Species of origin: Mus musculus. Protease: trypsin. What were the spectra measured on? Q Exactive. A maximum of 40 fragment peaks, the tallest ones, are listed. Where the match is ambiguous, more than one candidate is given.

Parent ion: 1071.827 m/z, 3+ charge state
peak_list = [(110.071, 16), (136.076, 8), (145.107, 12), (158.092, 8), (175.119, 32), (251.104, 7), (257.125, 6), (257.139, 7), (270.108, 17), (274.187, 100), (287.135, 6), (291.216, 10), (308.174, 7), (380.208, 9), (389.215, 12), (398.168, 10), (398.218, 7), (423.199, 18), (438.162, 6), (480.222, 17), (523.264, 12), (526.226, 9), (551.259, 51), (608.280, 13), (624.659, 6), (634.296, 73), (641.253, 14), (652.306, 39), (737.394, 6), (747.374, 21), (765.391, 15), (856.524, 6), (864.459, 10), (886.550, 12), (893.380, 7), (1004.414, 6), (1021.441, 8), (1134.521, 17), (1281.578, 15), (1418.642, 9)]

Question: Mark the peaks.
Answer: y1 (175.119) | y2 (274.187) | y3 (389.215) | y7 (893.380) | y8 (1021.441) | y9 (1134.521) | y11 (1418.642) | b1 (308.174) | b2 (423.199) | b3 (480.222) | b4 (551.259) | b5 (652.306) | b6 (765.391) | b7 (864.459) | y1-NH3 (158.092) | y8-NH3 (1004.414) | b5-H2O (634.296) | b6-H2O (747.374) | a4 (523.264) | a6 (737.394) | int QQ (257.125) | int PGD (270.108) | int PGDQ (398.168) | int HFI (398.218) | int PGDQGA (526.226) | immonium H (110.071) | immonium Y (136.076)

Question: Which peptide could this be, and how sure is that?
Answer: (itraq4)-YDGATIVPGDQGADYQHFIQQC(cam)TDDVR (prob. 99%)

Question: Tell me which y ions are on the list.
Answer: y1, y2, y3, y7, y8, y9 and y11.